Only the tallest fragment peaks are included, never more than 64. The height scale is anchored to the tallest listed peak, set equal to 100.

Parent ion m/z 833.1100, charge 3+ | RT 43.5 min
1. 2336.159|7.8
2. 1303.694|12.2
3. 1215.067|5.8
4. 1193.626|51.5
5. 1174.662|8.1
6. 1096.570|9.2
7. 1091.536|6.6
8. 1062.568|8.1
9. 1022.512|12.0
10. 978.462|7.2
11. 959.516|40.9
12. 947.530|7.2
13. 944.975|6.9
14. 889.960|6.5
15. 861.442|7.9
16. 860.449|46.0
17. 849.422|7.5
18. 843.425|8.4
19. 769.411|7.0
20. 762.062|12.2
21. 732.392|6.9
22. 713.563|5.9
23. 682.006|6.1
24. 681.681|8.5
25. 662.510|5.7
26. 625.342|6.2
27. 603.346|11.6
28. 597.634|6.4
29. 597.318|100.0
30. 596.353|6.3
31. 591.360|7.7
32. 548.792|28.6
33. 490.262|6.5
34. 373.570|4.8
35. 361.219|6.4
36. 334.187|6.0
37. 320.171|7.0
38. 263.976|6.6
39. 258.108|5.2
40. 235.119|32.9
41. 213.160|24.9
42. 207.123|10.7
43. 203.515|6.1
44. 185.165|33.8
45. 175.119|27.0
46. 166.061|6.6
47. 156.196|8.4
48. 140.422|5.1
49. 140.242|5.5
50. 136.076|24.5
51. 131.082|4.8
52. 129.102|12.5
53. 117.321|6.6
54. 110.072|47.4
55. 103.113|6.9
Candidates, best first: {"VILGAHQEVNLEPHVQEIEVSR at M+1": "fair", "VILGAHQEVN(+0.98)LEPHVQEIEVSR": "speculative"}
The extra dalton could be deamidation or an isotope peak.
Taxon: Homo sapiens
Precursor neutral mass: 2496.308 Da (M+1 peak)
Fragment assignments (first sequence):
* 110.072 = Imm-H
* 175.119 = y1
* 185.165 = a2
* 207.123 = int. PH-CO
* 213.160 = b2
* 235.119 = int. PH
* 258.108 = int. QE
* 334.187 = int. PHV
* 361.219 = y3
* 490.262 = y4
* 548.792 = y9++
* 591.360 = b6
* 597.318 = y10++
* 603.346 = y5
* 732.392 = y6
* 762.062 = y20+++
* 769.411 = b14++
* 843.425 = y7-NH3
* 860.449 = y7
* 944.975 = y16-NH3++
* 947.530 = b9
* 959.516 = y8
* 1096.570 = y9
* 1174.662 = b11
* 1193.626 = y10
* 1303.694 = b12

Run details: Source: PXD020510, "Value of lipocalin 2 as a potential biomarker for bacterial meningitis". Organism of origin: Homo sapiens. The sample: material: cerebrospinal fluid. For digestion, trypsin was used. Instrument of acquisition: Q Exactive HF.